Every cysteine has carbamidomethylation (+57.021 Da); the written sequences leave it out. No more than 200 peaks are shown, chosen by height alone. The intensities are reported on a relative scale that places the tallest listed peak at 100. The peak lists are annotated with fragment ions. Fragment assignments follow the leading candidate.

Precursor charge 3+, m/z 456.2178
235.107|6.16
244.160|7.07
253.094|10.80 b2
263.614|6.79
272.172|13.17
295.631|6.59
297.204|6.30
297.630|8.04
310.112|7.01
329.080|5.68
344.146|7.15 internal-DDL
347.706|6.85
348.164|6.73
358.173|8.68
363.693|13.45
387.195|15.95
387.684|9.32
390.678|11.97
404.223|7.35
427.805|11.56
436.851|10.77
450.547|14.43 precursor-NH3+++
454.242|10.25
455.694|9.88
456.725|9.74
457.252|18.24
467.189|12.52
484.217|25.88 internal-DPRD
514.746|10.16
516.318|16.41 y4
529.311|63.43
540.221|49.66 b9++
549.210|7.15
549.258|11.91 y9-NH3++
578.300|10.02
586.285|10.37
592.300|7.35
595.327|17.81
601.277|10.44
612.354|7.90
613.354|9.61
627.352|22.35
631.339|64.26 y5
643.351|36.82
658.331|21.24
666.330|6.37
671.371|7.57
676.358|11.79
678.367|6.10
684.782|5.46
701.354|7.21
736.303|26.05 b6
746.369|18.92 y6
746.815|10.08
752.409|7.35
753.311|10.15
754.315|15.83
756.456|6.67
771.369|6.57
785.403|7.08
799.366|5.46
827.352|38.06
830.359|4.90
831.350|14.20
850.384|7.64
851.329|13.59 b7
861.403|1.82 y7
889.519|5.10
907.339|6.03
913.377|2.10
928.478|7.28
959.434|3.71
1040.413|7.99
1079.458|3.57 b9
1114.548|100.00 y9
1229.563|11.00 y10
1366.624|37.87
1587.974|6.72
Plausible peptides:
* HDPRDDDLN[+0.9840]LR	probable
Modifications: deamidation on N9
Formula: C55H87N19O22
Calculated mass: 1365.6273 Da
Precursor error: +3.1 ppm
Matched intensity: 34%
Bonds covered: 7 of 10
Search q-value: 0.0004
Source protein: Collagen alpha-2(VI) chain (COL6A2, P12110)
Location: 735-745

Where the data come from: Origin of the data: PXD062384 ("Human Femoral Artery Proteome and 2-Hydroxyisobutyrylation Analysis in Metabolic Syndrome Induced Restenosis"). The sample analysed here came from Homo sapiens. Proteins were cut into peptides with trypsin. Instrument | timsTOF Pro. Fragment peaks have been charge-reduced to 1+ wherever their charge could be determined.